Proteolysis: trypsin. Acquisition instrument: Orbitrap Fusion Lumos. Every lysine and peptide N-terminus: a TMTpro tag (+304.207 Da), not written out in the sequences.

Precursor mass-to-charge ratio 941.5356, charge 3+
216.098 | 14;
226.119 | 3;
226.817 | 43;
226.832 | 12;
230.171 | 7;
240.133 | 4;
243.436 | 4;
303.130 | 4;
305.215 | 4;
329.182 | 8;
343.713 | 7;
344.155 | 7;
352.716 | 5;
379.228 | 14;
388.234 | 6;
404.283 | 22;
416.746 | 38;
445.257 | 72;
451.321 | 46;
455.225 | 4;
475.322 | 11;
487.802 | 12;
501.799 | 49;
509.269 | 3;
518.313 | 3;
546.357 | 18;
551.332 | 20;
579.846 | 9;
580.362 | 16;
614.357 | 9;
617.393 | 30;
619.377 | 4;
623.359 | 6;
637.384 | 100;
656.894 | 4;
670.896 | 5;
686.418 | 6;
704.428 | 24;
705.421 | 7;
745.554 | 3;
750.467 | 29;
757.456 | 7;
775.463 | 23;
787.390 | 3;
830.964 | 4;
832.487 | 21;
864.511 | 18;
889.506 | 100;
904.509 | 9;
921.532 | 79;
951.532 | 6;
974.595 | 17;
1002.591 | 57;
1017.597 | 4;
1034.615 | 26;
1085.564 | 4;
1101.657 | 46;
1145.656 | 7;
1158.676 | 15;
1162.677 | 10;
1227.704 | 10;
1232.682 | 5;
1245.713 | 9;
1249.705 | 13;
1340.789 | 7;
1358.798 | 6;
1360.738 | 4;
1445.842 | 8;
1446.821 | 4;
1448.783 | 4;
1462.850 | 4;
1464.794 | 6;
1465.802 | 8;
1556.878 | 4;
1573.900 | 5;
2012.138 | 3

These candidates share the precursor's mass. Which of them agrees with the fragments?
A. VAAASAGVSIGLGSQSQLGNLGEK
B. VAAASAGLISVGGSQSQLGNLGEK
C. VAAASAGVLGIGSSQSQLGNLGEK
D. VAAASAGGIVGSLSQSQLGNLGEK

D fits best. Matches among the b and y ions: 20 for A, 20 for B, 21 for C and 25 for D.

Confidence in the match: 0.99
Ions assigned: 889.51: b8, 637.38: y3, 921.53: y6, 1002.59: b9, 1101.66: b10, 451.32: y1, 617.39: b4, 750.47: y4, 1034.62: y7, 704.43: b5, 775.46: b6, 404.28: b1, 832.49: b7, 546.36: b3, 864.51: y5, 974.60: a9, 580.36: y2, 1158.68: b11, 216.10: int(SQ), 1249.71: y9, 475.32: b2, 1227.70: b12-H2O, 1162.68: y8, 1245.71: b12, 904.51: y6-NH3, 1465.80: y11 isotope, 329.18: int(LSQ), 1445.84: b14, 1145.66: y8-NH3, 344.16: int(QSQ), 1340.79: b13-H2O, 757.46: b6-H2O, 1358.80: b13, 686.42: b5-H2O, 1464.79: y11, 1232.68: y9-NH3, 1573.90: b15, 619.38: y3-H2O, 1360.74: y10-NH3, 303.13: int(SQS), 305.22: whole tag, 1017.60: y7-NH3